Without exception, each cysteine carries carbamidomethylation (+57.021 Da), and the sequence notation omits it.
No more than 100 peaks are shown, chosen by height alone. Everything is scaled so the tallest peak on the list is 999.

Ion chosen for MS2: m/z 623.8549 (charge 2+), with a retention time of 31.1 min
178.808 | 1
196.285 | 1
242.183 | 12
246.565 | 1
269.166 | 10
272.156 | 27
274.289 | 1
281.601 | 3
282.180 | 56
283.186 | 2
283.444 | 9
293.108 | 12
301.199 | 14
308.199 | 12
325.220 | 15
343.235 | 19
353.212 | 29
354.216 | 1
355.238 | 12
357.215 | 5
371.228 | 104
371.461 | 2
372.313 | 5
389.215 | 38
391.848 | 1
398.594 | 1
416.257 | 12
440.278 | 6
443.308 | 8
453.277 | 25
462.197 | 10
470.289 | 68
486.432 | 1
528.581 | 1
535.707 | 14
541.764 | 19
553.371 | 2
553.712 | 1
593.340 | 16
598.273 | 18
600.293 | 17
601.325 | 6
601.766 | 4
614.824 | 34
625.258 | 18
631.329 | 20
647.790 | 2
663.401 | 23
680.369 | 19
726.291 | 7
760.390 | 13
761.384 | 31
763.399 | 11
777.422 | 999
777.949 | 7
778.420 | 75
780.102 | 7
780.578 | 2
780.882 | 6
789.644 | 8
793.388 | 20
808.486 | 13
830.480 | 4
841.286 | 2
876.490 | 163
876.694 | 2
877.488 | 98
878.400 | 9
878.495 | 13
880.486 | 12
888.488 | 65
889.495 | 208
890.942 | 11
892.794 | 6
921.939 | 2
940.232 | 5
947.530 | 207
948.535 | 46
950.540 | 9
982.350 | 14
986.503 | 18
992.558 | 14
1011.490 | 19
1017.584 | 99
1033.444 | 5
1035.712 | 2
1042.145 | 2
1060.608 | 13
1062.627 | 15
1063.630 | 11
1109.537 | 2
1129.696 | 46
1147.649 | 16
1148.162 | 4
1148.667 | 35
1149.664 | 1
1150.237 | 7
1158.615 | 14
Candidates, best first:
1) VSLAVPQLYTR (0.99)
PTMs: none | Precursor mass error: -10.3 ppm | Intensity explained: 64% | Source protein: Phospholipid-transporting ATPase (PDIGIT_LOCUS1489, A0A9W4U3B6) | Species: Periconia digitata | Order taken from the database: Q7-L8, Y9-R11
Marked peaks: y6 (777.42), y8 (947.53), y7 (876.49), b4 (371.23), y7 isotope (877.49), y6 isotope (778.42), b5 (470.29), b3-H2O (282.18), y8 isotope (948.54), y6^2 (389.22), b4-H2O (353.21), a4 (343.24), y5 (680.37), y10 (1147.65), y6-NH3 (760.39), y9 (1060.61), b8 (808.49), y7 2nd isotope (878.50), b3-H2O isotope (283.19), b4-H2O isotope (354.22)

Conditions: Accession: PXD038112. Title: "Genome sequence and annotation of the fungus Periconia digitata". The sample analysed here came from Periconia digitata. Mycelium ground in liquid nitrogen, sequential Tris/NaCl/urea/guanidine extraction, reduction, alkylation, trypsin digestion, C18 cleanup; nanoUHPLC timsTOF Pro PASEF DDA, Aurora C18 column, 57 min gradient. Sample details: strain: Y3 (CNCM I-4278); material: mycelium. Proteolysis was carried out with trypsin. What were the spectra measured on? timsTOF Pro.